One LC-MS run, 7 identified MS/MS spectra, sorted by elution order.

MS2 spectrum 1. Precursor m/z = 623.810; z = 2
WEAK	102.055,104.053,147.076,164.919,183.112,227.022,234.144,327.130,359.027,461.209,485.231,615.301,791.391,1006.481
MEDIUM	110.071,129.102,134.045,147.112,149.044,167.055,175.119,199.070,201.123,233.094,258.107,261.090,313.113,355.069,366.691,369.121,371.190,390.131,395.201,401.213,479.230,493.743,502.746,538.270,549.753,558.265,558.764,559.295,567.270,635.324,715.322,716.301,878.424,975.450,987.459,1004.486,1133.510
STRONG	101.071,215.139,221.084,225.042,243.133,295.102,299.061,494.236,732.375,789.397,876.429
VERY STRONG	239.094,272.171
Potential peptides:
1. IEQSGPPHEPR, probability 0.99
Molecular formula: C53H83N17O18
Explained intensity: 55%
Bonds covered: 10 of 10
Source protein: Double-stranded RNA-specific adenosine deaminase (ADAR, P55265)
Species: Homo sapiens
What each peak is:
272.171 y2
876.429 y8
732.375 y6
494.236 y9-NH3^2
789.397 y7
215.139 a2
101.071 imm(Q)
243.133 b2
1004.486 y9
635.324 y5
493.743 y9-H2O^2
175.119 y1
987.459 y9-NH3
366.691 y6^2
567.270 y10^2
401.213 y3
371.190 b3
538.270 y4
502.746 y9^2
558.764 y10-H2O^2 13C
975.450 b9
395.201 y7^2
558.265 y10-H2O^2
258.107 internal EQ
110.071 imm(H)
102.055 imm(E)
461.209 internal PPHE
615.301 precursor-NH3^2

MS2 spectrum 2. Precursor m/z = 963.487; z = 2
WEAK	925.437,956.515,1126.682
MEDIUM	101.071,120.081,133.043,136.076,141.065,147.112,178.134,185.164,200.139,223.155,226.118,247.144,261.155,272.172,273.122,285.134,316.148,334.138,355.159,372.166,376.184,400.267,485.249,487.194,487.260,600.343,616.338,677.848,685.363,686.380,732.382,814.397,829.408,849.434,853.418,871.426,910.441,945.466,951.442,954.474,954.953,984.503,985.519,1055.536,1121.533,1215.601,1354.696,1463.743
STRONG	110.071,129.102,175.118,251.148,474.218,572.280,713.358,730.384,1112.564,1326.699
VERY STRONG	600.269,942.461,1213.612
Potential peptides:
1. IDSFHITGLPDNSEKPR, probability 0.99
Molecular formula: C84H132N24O28
Explained intensity: 71%
Bonds covered: 13 of 16
Source protein: Intermembrane lipid transfer protein VPS13A (VPS13A, Q96RL7)
Species: Homo sapiens
What each peak is:
1213.612 y11
942.461 y8
600.269 b5
110.071 imm(H)
1326.699 y12
572.280 a5
730.384 y6
1112.564 y10
713.358 b6
175.118 y1
251.148 internal HI
272.172 y2
732.382 y13^2
871.426 b8
400.267 y3
984.503 b9
223.155 internal HI-CO
685.363 a6
372.166 internal SFH
485.249 internal SFHI
487.194 internal DSFH
1055.536 y9
954.953 precursor-NH3^2
853.418 b8-H2O
849.434 y15^2
954.474 precursor-H2O^2
120.081 imm(F)
814.397 b7
1463.743 y13
616.338 y5
316.148 b3
285.134 internal FH
925.437 y8-NH3
956.515 a9

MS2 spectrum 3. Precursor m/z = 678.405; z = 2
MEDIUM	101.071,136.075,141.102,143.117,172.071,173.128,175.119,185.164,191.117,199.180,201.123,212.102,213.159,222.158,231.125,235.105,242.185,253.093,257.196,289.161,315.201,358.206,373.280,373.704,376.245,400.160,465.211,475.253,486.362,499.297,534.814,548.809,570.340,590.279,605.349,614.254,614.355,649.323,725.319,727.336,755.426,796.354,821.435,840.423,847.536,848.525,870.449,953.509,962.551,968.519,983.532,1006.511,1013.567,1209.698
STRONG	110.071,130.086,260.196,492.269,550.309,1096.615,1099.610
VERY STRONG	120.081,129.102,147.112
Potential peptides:
1. KKHDFVDLIIK, probability 0.99
Molecular formula: C64H106N16O16
Explained intensity: 65%
Bonds covered: 9 of 10
Source protein: Serine/threonine-protein phosphatase 6 regulatory subunit 3 (PPP6R3, Q5H9R7)
Species: Homo sapiens
What each peak is:
129.102 y1-H2O
147.112 y1
120.081 imm(F)
550.309 y9^2
260.196 y2
110.071 imm(H)
130.086 y1-NH3
492.269 b8^2
1096.615 b9
1099.610 y9
983.532 b8
257.196 b2
962.551 y8
253.093 internal HD
486.362 y4
548.809 b9^2
847.536 y7
870.449 b7
614.355 y10^2
605.349 b10^2
376.245 b3-H2O
242.185 y2-H2O
373.280 y3
475.253 internal FVDL
1209.698 b10
755.426 b6
400.160 internal HDF

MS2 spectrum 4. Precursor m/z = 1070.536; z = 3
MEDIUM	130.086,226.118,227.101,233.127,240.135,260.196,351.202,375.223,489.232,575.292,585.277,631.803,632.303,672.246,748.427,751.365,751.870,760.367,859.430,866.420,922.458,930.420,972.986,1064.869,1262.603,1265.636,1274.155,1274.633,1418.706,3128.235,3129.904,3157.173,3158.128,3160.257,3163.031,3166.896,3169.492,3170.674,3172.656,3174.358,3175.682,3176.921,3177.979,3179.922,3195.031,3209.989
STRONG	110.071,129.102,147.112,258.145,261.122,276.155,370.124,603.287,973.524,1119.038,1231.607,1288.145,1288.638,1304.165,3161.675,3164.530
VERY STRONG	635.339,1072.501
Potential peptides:
1. (pyro)-QPAVSHPGHRPDKEPNLTYEPQLPYVEK, probability 0.90
Molecular formula: C145H217N39O44
Explained intensity: 60%
Bonds covered: 11 of 27
Source protein: Tight junction protein 1 (TJP1, Q07157)
Species: Homo sapiens
What each peak is:
635.339 y5
1288.638 b23^2 13C
1119.038 b20^2
973.524 y8
603.287 b6
147.112 y1
1288.145 b23^2
261.122 internal PY
1304.165 y22^2
258.145 y2-H2O
129.102 y1-H2O
1231.607 b22^2
110.071 imm(H)
276.155 y2
575.292 a6
375.223 y3
585.277 b6-H2O
226.118 internal PQ
130.086 y1-NH3
1262.603 b12
760.367 b14^2
922.458 b17^2
751.870 b14-H2O^2 13C
632.303 b12^2 13C
631.803 b12^2
1064.869 precursor-NH3^3
751.365 b14-H2O^2
233.127 internal PY-CO
489.232 internal PYVE
227.101 internal EP
1265.636 y10
748.427 y6
972.986 b18^2

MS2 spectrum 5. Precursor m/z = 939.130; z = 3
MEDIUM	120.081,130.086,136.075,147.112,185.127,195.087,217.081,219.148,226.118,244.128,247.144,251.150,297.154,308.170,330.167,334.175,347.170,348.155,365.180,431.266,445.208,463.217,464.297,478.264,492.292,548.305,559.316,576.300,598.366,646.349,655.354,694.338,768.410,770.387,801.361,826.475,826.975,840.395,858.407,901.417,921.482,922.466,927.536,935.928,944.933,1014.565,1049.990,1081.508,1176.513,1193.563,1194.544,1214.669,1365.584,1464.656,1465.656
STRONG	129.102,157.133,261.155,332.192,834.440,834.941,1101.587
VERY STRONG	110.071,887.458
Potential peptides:
1. AIIGHYDC(cam)TYGGGVHLSSPLASGAVANK, probability 0.99
Molecular formula: C123H191N35O39S
Explained intensity: 50%
Bonds covered: 15 of 27
Source protein: Cytochrome b-c1 complex subunit 1, mitochondrial (UQCRC1, P31930)
Species: Homo sapiens
What each peak is:
110.071 imm(H)
129.102 y1-H2O
332.192 y3
261.155 y2
1101.587 y12
157.133 a2
801.361 b15^2
147.112 y1
185.127 b2
464.297 a5
1465.656 b14 13C
1464.656 b14
195.087 internal GH
492.292 b5
1214.669 y13
646.349 y7
136.075 imm(Y)
944.933 b18^2
251.150 internal HL
935.928 b18-H2O^2
130.086 y1-NH3
1176.513 b10-H2O
770.387 b7
1365.584 b13
308.170 internal IGH
244.128 y2-NH3
559.316 y6
655.354 b6
901.417 b17^2

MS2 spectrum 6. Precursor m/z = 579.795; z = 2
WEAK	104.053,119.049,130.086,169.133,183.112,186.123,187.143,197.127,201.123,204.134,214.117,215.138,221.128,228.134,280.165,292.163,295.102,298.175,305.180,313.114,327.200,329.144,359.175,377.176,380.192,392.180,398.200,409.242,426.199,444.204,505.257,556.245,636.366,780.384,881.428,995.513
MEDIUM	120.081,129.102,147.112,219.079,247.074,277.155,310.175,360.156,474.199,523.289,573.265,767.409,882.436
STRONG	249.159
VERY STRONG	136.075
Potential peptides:
1. YLDMLNVYK, probability 0.99
Molecular formula: C54H83N11O15S
Explained intensity: 79%
Bonds covered: 8 of 8
Source protein: Exportin-1 (XPO1, O14980)
Species: Homo sapiens
What each peak is:
136.075 imm(Y)
249.159 a2
882.436 y7
310.175 y2
474.199 internal DMLN
247.074 internal DM
360.156 internal LDM
129.102 y1-H2O
277.155 b2
147.112 y1
219.079 internal DM-CO
523.289 y4
767.409 y6
636.366 y5
392.180 b3
228.134 internal LN
409.242 y3
130.086 y1-NH3
995.513 y8
186.123 internal NV-CO
359.175 internal MLN
214.117 internal NV
327.200 internal LNV
292.163 y2-H2O
104.053 imm(M)

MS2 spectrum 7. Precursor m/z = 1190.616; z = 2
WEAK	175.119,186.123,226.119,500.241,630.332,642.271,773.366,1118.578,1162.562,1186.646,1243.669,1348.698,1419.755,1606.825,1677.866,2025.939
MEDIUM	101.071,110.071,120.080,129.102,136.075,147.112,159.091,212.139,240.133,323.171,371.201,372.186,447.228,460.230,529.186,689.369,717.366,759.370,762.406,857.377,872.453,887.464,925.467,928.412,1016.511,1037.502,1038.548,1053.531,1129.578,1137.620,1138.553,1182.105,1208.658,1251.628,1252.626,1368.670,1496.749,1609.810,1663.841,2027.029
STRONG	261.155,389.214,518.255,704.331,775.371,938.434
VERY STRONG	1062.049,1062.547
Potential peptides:
1. GSLPPQHGLELLTVYAWEQGGK, probability 0.99
Molecular formula: C109H166N28O32
Explained intensity: 72%
Bonds covered: 16 of 21
Source protein: 2'-5'-oligoadenylate synthase 3 (OAS3, Q9Y6K5)
Species: Homo sapiens
What each peak is:
1062.547 y19^2 13C
1062.049 y19^2
704.331 y6
938.434 y8
389.214 y4
775.371 y7
261.155 y3
518.255 y5
372.186 y4-NH3
129.102 y1-H2O
240.133 b3-H2O
1663.841 y15
323.171 internal PPQ
717.366 b7
1138.553 y10
1016.511 b10
371.201 y4-H2O
1129.578 b11
1053.531 y19-NH3^2
101.071 imm(Q)
110.071 imm(H)
887.464 b9
147.112 y1
689.369 a7
159.091 imm(W)
1037.502 y9
1252.626 y11 13C
136.075 imm(Y)
1251.628 y11
1182.105 precursor-NH3^2
460.230 internal PPQH
1606.825 y14
186.123 y2-H2O
1118.578 y20^2
226.119 internal PQ
500.241 y5-H2O
630.332 internal PPQHGL

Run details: Sample source (organism): Homo sapiens. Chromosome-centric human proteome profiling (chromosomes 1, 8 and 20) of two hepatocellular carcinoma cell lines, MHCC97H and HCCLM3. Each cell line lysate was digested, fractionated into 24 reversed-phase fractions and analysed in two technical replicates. Fragmentation | HCD.